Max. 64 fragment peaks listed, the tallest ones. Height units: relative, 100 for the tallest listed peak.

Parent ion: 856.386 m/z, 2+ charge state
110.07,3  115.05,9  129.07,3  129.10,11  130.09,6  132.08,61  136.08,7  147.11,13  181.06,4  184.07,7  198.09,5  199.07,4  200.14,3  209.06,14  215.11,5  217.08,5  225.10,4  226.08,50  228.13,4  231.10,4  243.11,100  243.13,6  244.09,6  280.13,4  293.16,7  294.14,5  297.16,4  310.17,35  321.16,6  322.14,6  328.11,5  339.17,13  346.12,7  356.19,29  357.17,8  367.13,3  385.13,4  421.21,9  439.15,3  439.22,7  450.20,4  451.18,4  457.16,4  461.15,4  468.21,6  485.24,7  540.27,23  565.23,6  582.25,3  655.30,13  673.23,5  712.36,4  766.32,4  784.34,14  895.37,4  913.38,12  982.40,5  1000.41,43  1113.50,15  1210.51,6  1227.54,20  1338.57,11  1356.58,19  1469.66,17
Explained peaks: 147.11 is y1 +K | 310.17 is y2 +Y | 439.22 is y3 +E | 540.27 is y4 +T | 655.30 is y5 +D | 784.34 is y6 +E | 913.38 is y7 +E | 1000.41 is y8 +S | 1113.50 is y9 +L | 1227.54 is y10 +N | 1356.58 is y11 +E | 1469.66 is y12 +L | 243.11 is b2 +NQ | 356.19 is b3 +L | 485.24 is b4 +E | 712.36 is b6 +NL | 129.10 is y1-H2O | 130.09 is y1-NH3 | 421.21 is y3-H2O | 766.32 is y6-H2O | 895.37 is y7-H2O | 982.40 is y8-H2O | 1210.51 is y10-NH3 | 1338.57 is y11-H2O | 225.10 is b2-H2O | 226.08 is b2-NH3 | 339.17 is b3-NH3 | 468.21 is b4-NH3 | 582.25 is b5-NH3 | 215.11 is a2 | 199.07 is internal SE-H2O | 200.14 is internal NL-CO | 217.08 is internal SE | 228.13 is internal NL | 231.10 is internal TE | 243.13 is internal LE | 244.09 is internal EN | 328.11 is internal SEE-H2O | 346.12 is internal SEE | 357.17 is internal LEN | 461.15 is internal SEED | 136.08 is imm. Y
Candidate peptides: {"NQLENLSEEDTEYK": "99%"}
Chemical formula: C71H110N18O31
Calculated monoisotopic mass: 1710.7584 Da
Cleavages seen: 12 of 13
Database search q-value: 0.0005
Protein: Squamous cell carcinoma antigen recognized by T-cells 3 isoform X1 (LOC118274645, A0A9R0DCK6)
Location: 192-205
Residues whose order the peaks leave open: N1-Q2

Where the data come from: The study covers Spodoptera frugiperda and Trichoplusia ni. Experimental condition: strain: Sf21; material: cells; extract: tryptic peptides, high pH reversed-phase prefractionated; method: MaxQuant Andromeda peak list, HCD FTMS. Proteolytic enzyme: trypsin. The peak lists were processed by MaxQuant, which moves fragments of known charge to their 1+ m/z.